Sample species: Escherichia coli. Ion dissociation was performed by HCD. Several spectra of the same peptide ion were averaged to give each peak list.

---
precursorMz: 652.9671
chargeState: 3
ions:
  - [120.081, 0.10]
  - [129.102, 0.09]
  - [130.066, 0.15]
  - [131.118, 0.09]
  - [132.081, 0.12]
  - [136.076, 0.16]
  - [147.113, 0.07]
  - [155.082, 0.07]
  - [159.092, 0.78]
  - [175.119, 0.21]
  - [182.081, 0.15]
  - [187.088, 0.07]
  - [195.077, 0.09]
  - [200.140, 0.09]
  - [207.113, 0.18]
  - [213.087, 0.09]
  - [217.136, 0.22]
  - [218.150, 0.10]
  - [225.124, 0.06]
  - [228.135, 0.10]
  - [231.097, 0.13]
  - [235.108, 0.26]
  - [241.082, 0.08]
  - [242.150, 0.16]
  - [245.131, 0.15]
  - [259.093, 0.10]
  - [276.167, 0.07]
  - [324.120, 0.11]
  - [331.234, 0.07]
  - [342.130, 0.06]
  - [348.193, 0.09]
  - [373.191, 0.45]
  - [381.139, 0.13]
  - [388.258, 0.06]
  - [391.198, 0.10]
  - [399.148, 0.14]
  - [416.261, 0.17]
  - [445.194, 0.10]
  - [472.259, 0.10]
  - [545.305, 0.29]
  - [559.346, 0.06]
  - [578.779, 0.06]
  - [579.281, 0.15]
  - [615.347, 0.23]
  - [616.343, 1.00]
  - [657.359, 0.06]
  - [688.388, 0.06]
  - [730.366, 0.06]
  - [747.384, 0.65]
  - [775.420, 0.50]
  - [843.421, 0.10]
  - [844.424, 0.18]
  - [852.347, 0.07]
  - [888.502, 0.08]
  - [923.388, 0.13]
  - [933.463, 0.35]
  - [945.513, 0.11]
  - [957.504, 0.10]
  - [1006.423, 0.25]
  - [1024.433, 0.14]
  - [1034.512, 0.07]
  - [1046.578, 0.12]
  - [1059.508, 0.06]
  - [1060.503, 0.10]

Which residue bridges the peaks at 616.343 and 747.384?
A residue mass of 131.040, that of methionine (M), matches the observed gap of 131.041.

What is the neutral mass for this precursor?
Evaluating 3 × (m/z − 1.00728) gives 1955.879 Da.

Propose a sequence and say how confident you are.
LQEDHDNATWMAEQLR
ID confidence: 99%

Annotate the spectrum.
616.343 (y5), 159.092 (imm W), 747.384 (y6), 933.463 (y7), 545.305 (y4), 1006.423 (b9-H2O), 175.119 (y1), 416.261 (y3), 242.150 (b2), 1024.433 (b9), 923.388 (b8), 852.347 (b7), 1034.512 (y8), 225.124 (b2-NH3)

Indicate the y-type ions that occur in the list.
y1, y3, y4, y5, y6, y7 and y8.

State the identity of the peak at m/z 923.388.
The signal at m/z 923.388 is annotated b8: the first 8 residues (LQEDHDNA), charge 1+.

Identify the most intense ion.
Ion y5 is the peak at m/z 616.343: the last 5 residues (AEQLR), charge 1+.